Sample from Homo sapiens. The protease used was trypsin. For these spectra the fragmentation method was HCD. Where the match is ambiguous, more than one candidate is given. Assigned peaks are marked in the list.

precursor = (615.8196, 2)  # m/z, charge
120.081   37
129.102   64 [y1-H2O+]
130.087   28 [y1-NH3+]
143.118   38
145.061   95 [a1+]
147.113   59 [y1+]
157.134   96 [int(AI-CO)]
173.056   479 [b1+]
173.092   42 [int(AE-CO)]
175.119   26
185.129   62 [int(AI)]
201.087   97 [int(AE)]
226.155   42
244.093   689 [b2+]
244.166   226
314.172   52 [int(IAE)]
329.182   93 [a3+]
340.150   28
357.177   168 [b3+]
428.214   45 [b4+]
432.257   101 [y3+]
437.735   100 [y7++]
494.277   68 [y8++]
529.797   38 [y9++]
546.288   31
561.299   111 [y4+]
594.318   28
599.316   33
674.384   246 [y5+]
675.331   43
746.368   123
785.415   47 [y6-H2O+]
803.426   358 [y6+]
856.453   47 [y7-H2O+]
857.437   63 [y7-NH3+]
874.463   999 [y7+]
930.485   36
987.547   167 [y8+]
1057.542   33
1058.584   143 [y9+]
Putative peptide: [Carbamyl]-EAIAELEREK [very high]
Mods: carbamylation on the N-terminus | Monoisotopic mass: 1229.6252 Da | Precursor mass error: -0.4 ppm | Share of listed intensity explained: 86% | Bond coverage: 8 of 9 | Protein: Plectin (PLEC, Q15149) | Observed mass: 1229.625 Da